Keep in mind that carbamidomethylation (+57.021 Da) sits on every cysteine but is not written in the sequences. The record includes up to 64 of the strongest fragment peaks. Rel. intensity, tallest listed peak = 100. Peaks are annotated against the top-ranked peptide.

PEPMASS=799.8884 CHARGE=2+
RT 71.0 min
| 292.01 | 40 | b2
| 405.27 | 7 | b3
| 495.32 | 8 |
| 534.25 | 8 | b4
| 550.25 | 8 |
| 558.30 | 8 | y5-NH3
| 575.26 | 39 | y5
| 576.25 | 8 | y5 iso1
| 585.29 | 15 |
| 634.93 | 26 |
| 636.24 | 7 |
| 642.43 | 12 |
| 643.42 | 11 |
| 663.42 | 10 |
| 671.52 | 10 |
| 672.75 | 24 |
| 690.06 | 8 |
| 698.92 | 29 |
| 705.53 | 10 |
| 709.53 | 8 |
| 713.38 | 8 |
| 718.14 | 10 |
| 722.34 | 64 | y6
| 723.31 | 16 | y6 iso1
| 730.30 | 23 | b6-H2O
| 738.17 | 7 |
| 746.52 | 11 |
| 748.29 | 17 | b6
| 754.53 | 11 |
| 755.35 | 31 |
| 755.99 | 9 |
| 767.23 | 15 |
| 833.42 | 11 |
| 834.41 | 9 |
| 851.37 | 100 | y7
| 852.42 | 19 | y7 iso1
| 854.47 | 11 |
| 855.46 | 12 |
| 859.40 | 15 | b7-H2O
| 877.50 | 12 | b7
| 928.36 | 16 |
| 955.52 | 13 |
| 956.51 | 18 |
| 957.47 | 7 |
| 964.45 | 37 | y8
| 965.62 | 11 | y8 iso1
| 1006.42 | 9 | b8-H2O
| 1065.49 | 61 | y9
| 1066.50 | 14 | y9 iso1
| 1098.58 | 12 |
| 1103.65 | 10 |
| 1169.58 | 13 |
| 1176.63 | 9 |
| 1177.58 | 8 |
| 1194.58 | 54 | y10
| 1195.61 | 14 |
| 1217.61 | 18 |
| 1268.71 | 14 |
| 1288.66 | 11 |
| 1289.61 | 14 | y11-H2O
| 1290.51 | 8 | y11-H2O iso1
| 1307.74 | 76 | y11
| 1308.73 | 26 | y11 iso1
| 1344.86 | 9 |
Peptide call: YQIETIEFGNEQK, probability 99%
Calculated mass: 1597.7624 Da
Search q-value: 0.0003
Source protein: Uncharacterized protein (mhp565, Q5ZZZ2)
Residues: 951-963
Taxon: Mesomycoplasma hyopneumoniae
Observed mass: 1597.762 Da

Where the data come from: Species listed for the study: Mesomycoplasma hyopneumoniae 232 and Mycoplasma feriruminatoris. Whole-proteome label-free shotgun comparison of a slow-growing mycoplasma (M. hyopneumoniae) and a fast-growing one (M. feriruminatoris) to study proteome features linked to growth rate. Cells of each species were grown in their own medium, lysed with urea or SDS buffer, with two biological replicates per condition and species. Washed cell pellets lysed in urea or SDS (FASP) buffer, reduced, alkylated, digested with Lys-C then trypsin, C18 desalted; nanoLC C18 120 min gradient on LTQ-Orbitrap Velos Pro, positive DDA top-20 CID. The sample: strain: 232; material: cells; medium: Hayflick medium without glucose with 0.5% sodium pyruvate; time: 48 h growth. Protease: trypsin. Data were collected with CID fragmentation on LTQ Orbitrap Velos. Fragments were measured at unit resolution, so match them within 0.5 m/z.